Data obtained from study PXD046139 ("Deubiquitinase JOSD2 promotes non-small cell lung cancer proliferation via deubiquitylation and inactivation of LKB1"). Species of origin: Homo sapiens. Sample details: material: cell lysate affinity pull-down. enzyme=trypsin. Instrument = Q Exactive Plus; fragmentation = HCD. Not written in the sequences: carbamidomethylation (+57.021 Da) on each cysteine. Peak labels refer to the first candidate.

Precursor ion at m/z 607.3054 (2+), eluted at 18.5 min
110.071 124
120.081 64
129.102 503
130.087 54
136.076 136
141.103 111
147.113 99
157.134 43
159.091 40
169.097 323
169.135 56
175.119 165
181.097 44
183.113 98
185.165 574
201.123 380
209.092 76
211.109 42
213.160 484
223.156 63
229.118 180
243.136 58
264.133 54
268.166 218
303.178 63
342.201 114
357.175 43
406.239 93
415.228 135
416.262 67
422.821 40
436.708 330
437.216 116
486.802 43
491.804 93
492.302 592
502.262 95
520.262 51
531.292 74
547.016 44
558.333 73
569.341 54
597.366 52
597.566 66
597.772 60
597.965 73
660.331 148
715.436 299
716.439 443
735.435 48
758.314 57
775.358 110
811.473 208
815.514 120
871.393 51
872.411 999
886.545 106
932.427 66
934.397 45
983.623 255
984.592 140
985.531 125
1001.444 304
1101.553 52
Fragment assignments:
175.119 → y1 +R
303.178 → y2 +Q
416.262 → y3 +L
531.292 → y4 +D
660.331 → y5 +E
775.358 → y6 +D
872.411 → y7 +P
436.708 → y7^2+
1001.444 → y8 +E
213.160 → b2 +VL
342.201 → b3 +E
185.165 → a2
357.175 → internal DLQ
Candidate peptides:
1. VLEPDEDLQR	99%
Mods: none; Monoisotopic mass: 1212.5986 Da; Matched intensity: 35%; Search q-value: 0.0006; Source protein: Splicing factor Cactin (CACTIN, Q8WUQ7); Termini: one end was not made by the enzyme; Stretches of unproven order: V1-L2